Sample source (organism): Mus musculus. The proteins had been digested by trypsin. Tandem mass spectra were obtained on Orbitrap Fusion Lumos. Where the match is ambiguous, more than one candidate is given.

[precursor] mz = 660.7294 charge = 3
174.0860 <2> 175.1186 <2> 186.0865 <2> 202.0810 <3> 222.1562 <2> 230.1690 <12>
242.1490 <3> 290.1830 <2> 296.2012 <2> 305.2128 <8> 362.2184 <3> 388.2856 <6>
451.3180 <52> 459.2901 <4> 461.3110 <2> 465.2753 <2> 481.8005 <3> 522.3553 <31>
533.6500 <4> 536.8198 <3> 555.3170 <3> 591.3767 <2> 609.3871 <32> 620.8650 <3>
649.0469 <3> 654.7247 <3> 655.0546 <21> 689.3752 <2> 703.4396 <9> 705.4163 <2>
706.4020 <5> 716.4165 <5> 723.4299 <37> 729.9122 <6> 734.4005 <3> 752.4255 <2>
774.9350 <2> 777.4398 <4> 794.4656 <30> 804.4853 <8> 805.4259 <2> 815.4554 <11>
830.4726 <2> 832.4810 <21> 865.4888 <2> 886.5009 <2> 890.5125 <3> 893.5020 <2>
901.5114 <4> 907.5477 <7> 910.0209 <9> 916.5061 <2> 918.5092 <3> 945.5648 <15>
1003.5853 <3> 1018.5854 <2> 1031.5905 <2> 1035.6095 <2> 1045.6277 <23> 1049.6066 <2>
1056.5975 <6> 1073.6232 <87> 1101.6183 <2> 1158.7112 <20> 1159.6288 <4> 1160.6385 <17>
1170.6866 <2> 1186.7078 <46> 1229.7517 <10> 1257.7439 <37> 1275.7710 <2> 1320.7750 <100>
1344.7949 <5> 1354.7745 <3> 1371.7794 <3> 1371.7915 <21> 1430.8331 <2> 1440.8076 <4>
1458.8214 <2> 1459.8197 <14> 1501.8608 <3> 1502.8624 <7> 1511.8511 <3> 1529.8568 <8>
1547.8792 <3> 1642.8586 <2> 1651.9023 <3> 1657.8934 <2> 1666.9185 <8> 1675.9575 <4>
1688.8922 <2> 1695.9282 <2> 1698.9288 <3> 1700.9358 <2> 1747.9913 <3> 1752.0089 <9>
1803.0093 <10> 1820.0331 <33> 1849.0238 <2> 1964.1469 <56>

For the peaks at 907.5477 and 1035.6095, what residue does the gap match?
Difference 128.0618, in line with glutamine (Q) (residue mass 128.0586).

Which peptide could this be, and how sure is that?
[+304.2071]-RLEELQLANSAK[+304.2071]
How sure: confident, 99%

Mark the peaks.
451.3180 -> y1 | 522.3553 -> y2 | 609.3871 -> y3 | 723.4299 -> y4 | 362.2184 -> y4^2 | 794.4656 -> y5 | 907.5477 -> y6 | 1035.6095 -> y7 | 461.3110 -> b1 | 703.4396 -> b3 | 832.4810 -> b4 | 945.5648 -> b5 | 1073.6232 -> b6 | 1186.7078 -> b7 | 1257.7439 -> b8 | 1371.7915 -> b9 | 1458.8214 -> b10 | 729.9122 -> b10^2 | 1529.8568 -> b11 | 591.3767 -> y3-18 | 705.4163 -> y4-18 | 706.4020 -> y4-17 | 777.4398 -> y5-17 | 1018.5854 -> y7-17 | 1501.8608 -> y11-18 | 815.4554 -> b4-17 | 1056.5975 -> b6-17 | 620.8650 -> b8-17^2 | 1440.8076 -> b10-18 | 1511.8511 -> b11-18 | 804.4853 -> a4 | 1045.6277 -> a6 | 1158.7112 -> a7 | 1229.7517 -> a8 | 654.7247 -> prec-18^3 | 655.0546 -> prec-17^3 | 174.0860 -> int NS-28 | 186.0865 -> int AN | 202.0810 -> int NS | 242.1490 -> int LQ | 305.2128 -> whole tag